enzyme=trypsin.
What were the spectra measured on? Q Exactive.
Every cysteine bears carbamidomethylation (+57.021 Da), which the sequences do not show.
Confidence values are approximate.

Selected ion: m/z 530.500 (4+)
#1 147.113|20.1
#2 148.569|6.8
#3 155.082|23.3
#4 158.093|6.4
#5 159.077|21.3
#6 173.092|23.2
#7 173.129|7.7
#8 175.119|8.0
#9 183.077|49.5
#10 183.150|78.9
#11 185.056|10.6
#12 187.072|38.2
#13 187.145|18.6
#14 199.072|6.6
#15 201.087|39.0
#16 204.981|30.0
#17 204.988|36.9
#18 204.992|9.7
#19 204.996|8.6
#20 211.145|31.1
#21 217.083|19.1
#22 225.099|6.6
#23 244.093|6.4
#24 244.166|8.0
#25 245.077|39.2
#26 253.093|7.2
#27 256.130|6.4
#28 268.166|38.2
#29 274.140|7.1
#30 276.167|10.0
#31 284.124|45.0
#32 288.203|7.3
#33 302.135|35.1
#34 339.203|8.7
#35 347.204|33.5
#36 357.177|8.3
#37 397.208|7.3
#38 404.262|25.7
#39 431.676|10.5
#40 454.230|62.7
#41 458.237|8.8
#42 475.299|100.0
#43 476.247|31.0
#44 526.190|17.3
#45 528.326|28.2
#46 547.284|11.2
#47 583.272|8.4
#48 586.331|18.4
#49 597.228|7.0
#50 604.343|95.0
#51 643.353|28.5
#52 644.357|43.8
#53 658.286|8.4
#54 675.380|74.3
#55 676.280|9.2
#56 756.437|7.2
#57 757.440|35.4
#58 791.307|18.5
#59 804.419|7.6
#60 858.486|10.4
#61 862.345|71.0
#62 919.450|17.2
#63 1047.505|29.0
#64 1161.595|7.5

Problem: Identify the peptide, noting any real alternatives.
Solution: ADSHDAHGAPLGADEAEATRK
Estimated probability: 99%

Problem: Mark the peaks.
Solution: y1 at 147.113, y3 at 404.262, y4 at 475.299, y5 at 604.343, y6 at 675.380, y7 at 804.419, y8 at 919.450, y10 at 1047.505, b2 at 187.072, b5 at 526.190, b6 at 597.228, b8 at 791.307, b9 at 862.345, b9++ at 431.676, b14++ at 658.286, y5-H2O at 586.331, a2 at 159.077, internal-GAD at 244.093, internal-PLG at 268.166, internal-EAT-H2O at 284.124, internal-EAT at 302.135, internal-GAPL at 339.203, internal-LGAD at 357.177, internal-PLGAD at 454.230, internal-EATR at 458.237, internal-PLGADE at 583.272

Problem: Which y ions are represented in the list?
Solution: y1, y3, y4, y5, y6, y7, y8 and y10.